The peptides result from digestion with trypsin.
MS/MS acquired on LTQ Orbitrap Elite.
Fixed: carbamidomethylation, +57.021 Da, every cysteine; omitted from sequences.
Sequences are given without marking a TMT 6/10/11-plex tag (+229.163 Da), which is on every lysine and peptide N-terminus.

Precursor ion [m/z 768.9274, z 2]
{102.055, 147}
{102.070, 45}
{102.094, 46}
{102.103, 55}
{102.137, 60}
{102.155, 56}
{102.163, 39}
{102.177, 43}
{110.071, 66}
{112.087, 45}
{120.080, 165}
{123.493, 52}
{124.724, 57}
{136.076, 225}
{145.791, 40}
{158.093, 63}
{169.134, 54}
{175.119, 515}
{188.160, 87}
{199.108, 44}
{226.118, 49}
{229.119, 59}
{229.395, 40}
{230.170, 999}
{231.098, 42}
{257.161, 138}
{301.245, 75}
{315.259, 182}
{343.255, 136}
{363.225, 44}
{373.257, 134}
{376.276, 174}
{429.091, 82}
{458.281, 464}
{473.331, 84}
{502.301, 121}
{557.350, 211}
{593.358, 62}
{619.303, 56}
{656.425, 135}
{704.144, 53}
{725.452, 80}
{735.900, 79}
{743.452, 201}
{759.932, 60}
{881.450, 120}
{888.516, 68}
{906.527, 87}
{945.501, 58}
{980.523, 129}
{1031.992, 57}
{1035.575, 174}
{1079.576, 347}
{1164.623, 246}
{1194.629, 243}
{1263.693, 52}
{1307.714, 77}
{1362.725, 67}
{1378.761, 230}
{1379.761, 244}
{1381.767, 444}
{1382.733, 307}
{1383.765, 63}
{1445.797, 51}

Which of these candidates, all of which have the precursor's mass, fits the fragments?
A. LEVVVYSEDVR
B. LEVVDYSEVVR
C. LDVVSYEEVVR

Choose C, LDVVSYEEVVR.

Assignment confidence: 0.99
Fragment matches:
ion	m/z
y(1)	175.119
y(3)	373.257
y(4)	502.301
y(7)	881.450
y(8)	980.523
y(9)	1079.576
b(1)	343.255
b(2)	458.281
b(3)	557.350
b(4)	656.425
b(5)	743.452
b(6)	906.527
b(7)	1035.575
b(10)	1362.725
y(1)-17	158.093
y(2)-17	257.161
b(5)-18	725.452
b(6)-18	888.516
a(1)	315.259
precursor-18^2	759.932
int. EV	229.119
imm E	102.055
imm R-17	112.087
imm Y	136.076
intact tag	230.170